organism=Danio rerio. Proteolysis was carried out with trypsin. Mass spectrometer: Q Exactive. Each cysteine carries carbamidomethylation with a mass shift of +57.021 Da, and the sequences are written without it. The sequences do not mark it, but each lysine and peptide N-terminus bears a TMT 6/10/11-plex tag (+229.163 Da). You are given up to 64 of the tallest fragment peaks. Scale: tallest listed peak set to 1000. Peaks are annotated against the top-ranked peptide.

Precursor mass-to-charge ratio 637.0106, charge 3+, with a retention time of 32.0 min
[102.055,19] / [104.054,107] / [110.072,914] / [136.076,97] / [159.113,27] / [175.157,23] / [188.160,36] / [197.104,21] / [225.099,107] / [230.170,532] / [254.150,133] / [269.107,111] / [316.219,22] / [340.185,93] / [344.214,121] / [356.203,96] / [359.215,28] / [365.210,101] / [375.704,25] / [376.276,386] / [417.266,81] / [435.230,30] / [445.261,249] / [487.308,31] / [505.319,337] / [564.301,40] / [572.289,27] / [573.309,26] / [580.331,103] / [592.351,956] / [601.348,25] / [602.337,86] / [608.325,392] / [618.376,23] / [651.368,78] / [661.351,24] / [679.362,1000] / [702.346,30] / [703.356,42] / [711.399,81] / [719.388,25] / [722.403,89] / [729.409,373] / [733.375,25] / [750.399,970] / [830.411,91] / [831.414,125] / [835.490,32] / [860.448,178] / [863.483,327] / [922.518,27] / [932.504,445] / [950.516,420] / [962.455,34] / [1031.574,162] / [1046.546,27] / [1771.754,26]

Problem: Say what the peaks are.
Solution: 679.36 -> b4 | 750.40 -> b5 | 592.35 -> y3 | 110.07 -> imm(H) | 230.17 -> tag ion | 932.50 -> b7-H2O | 950.52 -> b7 | 608.33 -> b3 | 376.28 -> y1 | 729.41 -> y4 | 505.32 -> y2 | 863.48 -> b6 | 445.26 -> b2 | 860.45 -> y5 | 1031.57 -> b8-H2O | 344.21 -> b1 | 269.11 -> internal-MH | 104.05 -> imm(M) | 225.10 -> internal-HS | 365.21 -> y4++ | 136.08 -> imm(Y) | 356.20 -> y4-H2O++ | 722.40 -> a5 | 711.40 -> y4-H2O | 417.27 -> a2 | 651.37 -> a4 | 835.49 -> a6 | 487.31 -> y2-H2O | 922.52 -> a7 | 1046.55 -> y7 | 733.38 -> b5-NH3 | 661.35 -> b4-H2O | 316.22 -> a1 | 197.10 -> internal-HS-CO | 102.06 -> imm(E)

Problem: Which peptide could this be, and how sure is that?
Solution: NTYAALSVMHSEK [99%]

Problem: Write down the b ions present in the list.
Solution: b1, b2, b3, b4, b5, b6 and b7.

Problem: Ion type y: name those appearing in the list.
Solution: y1, y2, y3, y4, y5 and y7.